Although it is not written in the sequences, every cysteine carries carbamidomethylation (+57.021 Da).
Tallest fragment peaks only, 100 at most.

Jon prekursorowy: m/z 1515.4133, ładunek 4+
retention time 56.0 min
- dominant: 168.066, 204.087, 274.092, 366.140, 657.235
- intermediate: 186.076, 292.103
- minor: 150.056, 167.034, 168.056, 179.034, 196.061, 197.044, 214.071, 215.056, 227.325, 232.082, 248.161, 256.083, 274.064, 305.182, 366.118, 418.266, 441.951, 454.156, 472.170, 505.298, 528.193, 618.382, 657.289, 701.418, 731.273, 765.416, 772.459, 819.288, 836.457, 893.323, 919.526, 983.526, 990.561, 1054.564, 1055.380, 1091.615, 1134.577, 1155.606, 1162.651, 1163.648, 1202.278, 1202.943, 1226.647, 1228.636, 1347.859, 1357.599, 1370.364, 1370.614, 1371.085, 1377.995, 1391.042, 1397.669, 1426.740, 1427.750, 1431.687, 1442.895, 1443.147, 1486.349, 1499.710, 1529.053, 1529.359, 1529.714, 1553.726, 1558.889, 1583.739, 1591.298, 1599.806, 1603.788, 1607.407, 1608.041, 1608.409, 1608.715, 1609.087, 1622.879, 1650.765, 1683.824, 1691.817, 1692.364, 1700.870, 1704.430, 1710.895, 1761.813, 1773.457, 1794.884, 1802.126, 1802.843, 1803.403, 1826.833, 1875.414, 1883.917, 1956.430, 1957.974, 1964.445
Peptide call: QLAHQSN[Glycan:HexNAc5Hex6NeuAc3]STNIFFSPVSIATAFAM[Oxidation]LSLGTK
Confidence: high, 90%
Next best: none
Calculated mass: 6057.6227 Da
Mass error: +0.2 ppm
Explained intensity: 75%
Bonds covered: 12 of 29
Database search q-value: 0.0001
Order not shown by the fragments: Q1-S14, P15-I18, T29-K30
Peaks accounted for:
| m/z | ion |
|---|---|
| 366.140 | HexHexNAc |
| 204.087 | HexNAc |
| 274.092 | NeuAc-H2O |
| 657.235 | HexHexNAcNeuAc |
| 168.066 | HexNAc-2H2O |
| 292.103 | NeuAc |
| 186.076 | HexNAc-H2O |
| 983.526 | y9 |
| 1700.870 | Y1++ |
| 305.182 | y3 |
| 505.298 | y5 |
| 528.193 | Hex2HexNAc |
| 1226.647 | y12 |
| 836.457 | y8 |
| 1155.606 | y11 |
| 418.266 | y4 |
| 1054.564 | y10 |
| 765.416 | y7 |
| 1622.879 | y16 |
| 1964.445 | Y4++ |
| 618.382 | y6 |
| 772.459 | y8-CH4SO |
| 1162.651 | y12-CH4SO |
| 1558.889 | y16-CH4SO |
| 990.561 | y10-CH4SO |
| 1091.615 | y11-CH4SO |
| 919.526 | y9-CH4SO |
| 701.418 | y7-CH4SO |
| 248.161 | y2 |

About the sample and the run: Cleaved with trypsin. Fragmented using HCD.